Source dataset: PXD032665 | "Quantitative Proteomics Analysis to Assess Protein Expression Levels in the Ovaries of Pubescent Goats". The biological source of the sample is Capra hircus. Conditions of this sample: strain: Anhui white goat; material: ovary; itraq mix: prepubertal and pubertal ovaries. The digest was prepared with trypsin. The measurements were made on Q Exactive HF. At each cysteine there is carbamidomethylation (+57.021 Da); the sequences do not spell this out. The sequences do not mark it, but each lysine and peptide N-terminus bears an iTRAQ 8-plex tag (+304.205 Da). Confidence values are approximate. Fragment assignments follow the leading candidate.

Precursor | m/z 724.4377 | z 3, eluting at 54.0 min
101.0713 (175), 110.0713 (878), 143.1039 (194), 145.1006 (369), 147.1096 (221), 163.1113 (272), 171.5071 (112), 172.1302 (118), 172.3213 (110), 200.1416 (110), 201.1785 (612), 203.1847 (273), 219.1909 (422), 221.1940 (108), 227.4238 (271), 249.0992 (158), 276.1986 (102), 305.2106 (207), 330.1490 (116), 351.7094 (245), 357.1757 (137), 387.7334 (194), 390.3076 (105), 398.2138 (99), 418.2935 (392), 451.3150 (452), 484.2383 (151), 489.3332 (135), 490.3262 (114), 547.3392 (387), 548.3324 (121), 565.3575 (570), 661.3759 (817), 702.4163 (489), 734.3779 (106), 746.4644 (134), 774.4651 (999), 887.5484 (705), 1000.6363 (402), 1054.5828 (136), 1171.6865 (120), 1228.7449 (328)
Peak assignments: 101.0713 [Imm-Q]; 110.0713 [Imm-H]; 305.2106 [tag ion]; 351.7094 [y3++]; 357.1757 [ENL internal]; 390.3076 [a1]; 418.2935 [b1]; 451.3150 [y1]; 547.3392 [b2]; 548.3324 [y2-NH3]; 565.3575 [y2]; 661.3759 [b3]; 702.4163 [y3]; 746.4644 [a4]; 774.4651 [b4]; 887.5484 [b5]; 1000.6363 [b6]; 1171.6865 [y7]; 1228.7449 [b8]
What it could be:
1) LENLLLLDLQHNK | 0.99
PTMs: only the fixed ones
Chemical formula: C84[13C]14H167N25[15N]2O27
Calculated mass: 2170.2935 Da
Error: -1.0 ppm
Share of listed intensity explained: 63%
Cleavages seen: 10 of 12
Protein match: Proline and arginine rich end leucine rich repeat protein (PRELP, A0A8C2R371)
Species: Capra hircus
Neutral mass: 2170.291 Da
Stretches of unproven order: L7-D8, L9-Q10